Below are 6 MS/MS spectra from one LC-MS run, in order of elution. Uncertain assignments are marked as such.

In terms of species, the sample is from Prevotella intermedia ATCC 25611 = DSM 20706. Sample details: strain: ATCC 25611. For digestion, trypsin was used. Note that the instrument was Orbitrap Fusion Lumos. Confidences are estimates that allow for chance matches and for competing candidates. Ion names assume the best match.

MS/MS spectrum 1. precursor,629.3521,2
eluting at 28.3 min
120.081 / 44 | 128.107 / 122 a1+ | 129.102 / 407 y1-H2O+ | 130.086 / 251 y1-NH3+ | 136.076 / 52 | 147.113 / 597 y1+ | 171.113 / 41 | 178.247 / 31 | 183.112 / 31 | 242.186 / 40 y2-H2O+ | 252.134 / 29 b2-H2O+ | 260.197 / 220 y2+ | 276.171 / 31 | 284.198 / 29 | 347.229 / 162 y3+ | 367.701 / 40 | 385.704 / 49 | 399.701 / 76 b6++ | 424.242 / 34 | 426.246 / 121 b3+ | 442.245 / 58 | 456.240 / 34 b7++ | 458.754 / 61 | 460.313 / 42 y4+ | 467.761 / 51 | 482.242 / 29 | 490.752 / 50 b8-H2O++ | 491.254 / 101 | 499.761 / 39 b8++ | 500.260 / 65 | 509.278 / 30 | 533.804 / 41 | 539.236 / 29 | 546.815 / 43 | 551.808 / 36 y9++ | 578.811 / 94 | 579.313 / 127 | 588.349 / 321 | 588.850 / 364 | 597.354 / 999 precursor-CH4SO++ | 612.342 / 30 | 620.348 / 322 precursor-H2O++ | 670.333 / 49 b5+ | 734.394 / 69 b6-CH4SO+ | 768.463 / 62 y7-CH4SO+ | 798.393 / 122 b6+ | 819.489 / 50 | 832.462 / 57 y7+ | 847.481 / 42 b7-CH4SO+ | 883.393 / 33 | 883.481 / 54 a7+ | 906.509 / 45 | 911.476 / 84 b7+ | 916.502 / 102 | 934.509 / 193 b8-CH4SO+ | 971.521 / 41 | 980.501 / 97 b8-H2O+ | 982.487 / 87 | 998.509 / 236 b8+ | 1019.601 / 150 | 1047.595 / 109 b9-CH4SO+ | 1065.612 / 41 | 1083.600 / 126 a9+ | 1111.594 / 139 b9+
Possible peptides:
* (ac)-LNRPM(ox)QLSIK: favoured

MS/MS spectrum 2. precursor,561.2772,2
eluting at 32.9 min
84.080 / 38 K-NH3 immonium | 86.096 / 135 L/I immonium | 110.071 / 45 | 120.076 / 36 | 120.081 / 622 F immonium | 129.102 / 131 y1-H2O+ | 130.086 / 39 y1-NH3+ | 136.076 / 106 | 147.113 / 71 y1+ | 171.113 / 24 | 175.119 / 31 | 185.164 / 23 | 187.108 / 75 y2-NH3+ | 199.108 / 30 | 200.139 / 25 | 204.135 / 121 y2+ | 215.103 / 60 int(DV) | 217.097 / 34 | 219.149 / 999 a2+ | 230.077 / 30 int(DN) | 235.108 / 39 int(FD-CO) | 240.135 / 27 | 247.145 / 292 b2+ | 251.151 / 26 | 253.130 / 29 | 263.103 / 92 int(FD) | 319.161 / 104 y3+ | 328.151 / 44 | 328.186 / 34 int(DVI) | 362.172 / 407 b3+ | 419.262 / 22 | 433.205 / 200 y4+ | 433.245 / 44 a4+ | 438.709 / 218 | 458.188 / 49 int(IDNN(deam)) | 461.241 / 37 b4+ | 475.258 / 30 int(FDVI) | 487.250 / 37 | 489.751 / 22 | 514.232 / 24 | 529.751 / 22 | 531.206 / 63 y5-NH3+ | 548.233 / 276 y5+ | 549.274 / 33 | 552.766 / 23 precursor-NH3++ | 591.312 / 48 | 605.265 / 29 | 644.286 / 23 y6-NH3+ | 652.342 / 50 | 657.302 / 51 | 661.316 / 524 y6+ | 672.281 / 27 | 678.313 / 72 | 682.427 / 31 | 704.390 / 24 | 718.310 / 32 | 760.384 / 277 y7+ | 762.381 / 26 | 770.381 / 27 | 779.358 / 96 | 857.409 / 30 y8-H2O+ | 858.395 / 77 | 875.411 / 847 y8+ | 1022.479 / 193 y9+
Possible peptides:
* VFDVIDNN(deam)GK: secure
Mods: deamidation on N8; Backbone bonds with an ion: 9 of 9

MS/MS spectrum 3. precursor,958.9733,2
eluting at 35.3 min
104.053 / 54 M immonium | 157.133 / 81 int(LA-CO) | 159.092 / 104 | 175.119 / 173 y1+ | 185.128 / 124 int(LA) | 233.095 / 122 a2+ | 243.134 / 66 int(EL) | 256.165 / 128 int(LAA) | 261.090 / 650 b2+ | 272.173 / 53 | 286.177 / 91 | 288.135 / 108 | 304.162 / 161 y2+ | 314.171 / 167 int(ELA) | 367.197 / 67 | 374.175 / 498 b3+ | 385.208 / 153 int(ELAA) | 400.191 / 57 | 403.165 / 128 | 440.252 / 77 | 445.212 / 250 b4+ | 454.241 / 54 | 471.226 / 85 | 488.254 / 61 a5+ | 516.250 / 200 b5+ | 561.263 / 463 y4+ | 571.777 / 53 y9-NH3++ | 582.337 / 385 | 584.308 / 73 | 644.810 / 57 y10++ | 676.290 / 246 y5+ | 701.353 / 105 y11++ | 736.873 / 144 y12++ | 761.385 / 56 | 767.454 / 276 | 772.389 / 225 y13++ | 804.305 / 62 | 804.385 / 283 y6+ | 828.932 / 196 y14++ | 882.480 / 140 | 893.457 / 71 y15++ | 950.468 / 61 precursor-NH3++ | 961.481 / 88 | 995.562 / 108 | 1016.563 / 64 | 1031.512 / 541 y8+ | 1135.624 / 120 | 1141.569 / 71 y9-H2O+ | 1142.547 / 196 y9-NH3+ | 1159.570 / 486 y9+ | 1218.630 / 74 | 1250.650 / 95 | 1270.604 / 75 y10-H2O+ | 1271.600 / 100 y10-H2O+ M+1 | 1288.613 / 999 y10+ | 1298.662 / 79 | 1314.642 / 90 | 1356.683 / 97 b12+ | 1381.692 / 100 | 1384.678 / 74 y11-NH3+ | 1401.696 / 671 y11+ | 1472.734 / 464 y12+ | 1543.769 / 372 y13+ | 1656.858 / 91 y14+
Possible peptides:
* MELAALEQAK(fo)KDQEER: probable
Mods: formylation on K10; Backbone bonds with an ion: 13 of 15

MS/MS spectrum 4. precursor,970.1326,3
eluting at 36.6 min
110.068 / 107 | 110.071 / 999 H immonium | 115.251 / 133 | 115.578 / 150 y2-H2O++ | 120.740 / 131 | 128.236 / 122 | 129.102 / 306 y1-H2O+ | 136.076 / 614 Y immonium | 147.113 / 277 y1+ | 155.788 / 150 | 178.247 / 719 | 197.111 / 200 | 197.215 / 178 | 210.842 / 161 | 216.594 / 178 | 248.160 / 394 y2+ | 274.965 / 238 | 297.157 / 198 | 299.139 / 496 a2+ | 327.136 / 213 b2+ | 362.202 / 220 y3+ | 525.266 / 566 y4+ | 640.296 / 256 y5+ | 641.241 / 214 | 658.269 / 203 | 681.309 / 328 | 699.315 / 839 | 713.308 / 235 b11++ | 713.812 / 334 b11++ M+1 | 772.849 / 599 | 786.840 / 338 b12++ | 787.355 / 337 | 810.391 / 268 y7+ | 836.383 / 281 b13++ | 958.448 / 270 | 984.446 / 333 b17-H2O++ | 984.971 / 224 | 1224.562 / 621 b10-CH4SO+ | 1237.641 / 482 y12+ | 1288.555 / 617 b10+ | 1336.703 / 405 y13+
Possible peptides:
* YYFGGRPM(ox)YHHFVGVSALAVDYNTK: uncertain
* YYFGGRPM(ox)YHHFVGVSALVADYNTK: uncertain

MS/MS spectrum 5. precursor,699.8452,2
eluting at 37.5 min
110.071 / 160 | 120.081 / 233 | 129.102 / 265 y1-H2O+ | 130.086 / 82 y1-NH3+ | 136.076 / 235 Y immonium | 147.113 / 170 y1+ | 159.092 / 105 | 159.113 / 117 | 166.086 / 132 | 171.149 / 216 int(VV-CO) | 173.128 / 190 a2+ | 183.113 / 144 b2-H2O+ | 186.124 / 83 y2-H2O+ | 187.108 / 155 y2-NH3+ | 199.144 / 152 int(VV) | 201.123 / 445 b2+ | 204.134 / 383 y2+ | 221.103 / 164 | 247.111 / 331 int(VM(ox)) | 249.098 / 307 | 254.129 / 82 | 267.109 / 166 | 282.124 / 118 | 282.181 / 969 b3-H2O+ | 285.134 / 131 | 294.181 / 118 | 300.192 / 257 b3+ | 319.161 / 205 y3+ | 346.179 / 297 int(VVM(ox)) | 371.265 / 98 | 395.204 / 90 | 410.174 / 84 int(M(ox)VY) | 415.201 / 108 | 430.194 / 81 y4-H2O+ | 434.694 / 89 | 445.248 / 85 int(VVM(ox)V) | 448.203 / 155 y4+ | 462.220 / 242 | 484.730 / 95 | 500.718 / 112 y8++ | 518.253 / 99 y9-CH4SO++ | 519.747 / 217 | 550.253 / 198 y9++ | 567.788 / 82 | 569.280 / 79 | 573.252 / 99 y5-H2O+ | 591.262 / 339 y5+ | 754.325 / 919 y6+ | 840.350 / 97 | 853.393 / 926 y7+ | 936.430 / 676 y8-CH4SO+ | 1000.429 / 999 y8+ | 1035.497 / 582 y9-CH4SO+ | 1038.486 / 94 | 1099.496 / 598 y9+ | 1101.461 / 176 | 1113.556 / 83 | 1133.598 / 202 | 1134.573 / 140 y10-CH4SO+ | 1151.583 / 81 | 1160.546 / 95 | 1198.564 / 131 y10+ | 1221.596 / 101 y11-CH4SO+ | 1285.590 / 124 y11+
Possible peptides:
* LSVVM(ox)VYE(me)EDGK: probable
* LSVVM(ox)VYEE(me)DGK: outside chance
Mods: oxidation on M5 and methylation on E8; Backbone bonds with an ion: 11 of 11

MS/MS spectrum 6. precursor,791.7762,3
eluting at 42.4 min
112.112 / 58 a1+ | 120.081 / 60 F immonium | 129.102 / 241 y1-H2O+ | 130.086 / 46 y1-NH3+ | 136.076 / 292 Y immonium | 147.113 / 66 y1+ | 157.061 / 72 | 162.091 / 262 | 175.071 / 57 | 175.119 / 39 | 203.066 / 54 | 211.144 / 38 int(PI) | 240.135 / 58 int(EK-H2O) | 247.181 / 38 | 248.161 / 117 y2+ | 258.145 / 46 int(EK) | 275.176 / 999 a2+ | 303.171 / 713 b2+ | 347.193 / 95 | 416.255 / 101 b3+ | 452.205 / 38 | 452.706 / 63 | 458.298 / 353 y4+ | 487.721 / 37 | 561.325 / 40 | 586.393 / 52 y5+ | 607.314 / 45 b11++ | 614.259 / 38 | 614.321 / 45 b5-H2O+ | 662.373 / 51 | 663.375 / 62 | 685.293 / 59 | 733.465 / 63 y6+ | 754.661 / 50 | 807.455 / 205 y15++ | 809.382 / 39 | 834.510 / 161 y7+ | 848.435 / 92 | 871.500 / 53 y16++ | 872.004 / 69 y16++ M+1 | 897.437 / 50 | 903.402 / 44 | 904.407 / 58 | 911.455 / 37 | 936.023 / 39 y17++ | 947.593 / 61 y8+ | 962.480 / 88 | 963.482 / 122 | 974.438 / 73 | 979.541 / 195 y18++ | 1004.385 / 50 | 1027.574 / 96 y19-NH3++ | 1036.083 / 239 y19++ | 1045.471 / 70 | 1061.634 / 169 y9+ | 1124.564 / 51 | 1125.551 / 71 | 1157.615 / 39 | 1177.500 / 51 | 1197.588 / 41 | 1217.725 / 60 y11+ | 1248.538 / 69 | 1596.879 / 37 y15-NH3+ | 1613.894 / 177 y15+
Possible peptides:
* (+26)-IYISEKPGNQGVNLTFKPITK: probable
Mods: an acetaldehyde adduct on the N-terminus; Backbone bonds with an ion: 15 of 20